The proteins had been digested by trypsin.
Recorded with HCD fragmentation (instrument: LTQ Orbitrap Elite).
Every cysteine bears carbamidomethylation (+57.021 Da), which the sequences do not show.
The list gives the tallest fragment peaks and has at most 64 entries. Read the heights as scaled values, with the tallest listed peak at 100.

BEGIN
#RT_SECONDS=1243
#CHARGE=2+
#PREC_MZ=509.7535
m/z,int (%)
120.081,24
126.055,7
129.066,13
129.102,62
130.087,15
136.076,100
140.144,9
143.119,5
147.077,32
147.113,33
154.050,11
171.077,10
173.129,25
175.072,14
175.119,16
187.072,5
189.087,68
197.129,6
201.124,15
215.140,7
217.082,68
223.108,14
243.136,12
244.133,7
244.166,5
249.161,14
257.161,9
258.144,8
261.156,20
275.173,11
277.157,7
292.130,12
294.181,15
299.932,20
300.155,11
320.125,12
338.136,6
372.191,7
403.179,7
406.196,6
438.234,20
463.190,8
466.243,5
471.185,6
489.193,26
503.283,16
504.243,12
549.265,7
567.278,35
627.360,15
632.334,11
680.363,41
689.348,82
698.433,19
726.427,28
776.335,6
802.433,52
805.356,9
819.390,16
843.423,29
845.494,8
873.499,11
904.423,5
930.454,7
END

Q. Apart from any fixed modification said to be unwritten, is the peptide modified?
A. Modifications to report: none.

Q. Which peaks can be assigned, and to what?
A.
| m/z | ion |
|---|---|
| 129.102 | y1-H2O |
| 130.087 | y1-NH3 |
| 147.113 | y1 |
| 189.087 | a2 |
| 217.082 | b2 |
| 244.133 | y2-NH3 |
| 261.156 | y2 |
| 300.155 | internal EIG |
| 372.191 | y3-H2O |
| 466.243 | y8^2 |
| 503.283 | y4 |
| 689.348 | y6 |
| 802.433 | y7 |

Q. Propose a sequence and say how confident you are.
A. SEIGELENK (0.99)
Likely also present: SSYLEYQK, charge 2, m/z 509.25; its peaks: b2 175.072, y2 275.173, b3 338.136, y3 438.234, y4 567.278, y5 680.363, y6 843.423, y7 930.454